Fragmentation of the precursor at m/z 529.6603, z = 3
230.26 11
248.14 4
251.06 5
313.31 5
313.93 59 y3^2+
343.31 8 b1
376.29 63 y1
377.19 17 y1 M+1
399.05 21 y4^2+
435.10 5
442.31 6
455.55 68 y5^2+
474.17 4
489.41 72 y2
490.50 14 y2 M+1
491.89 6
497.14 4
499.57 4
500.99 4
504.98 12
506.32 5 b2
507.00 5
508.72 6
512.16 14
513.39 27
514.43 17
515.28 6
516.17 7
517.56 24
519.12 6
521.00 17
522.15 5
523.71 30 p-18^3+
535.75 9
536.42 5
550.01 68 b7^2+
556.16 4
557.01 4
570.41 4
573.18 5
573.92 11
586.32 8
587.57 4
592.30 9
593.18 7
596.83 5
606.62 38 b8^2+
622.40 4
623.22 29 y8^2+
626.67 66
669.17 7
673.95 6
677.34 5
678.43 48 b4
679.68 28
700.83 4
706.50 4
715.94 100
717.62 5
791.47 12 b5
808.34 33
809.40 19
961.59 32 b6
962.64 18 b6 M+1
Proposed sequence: [+229.1629]-LYGDLK[+42.0106]HLK[+229.1629]
Assignment confidence: secure, 99%
PTMs: a TMT 6/10/11-plex tag on the N-terminus, acetylation on K6 and a TMT 6/10/11-plex tag on K9 | Molecular formula: C69[13C]8H125N15[15N]2O18 | Calculated mass: 1585.9598 Da | Residues whose order the peaks leave open: G3-D4

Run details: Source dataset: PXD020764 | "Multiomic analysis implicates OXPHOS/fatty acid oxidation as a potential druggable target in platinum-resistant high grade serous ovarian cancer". Taxon: Homo sapiens. Digestion of the proteins employed trypsin. Instrument: Orbitrap Fusion, CID. Fragment tolerance: 0.5 m/z.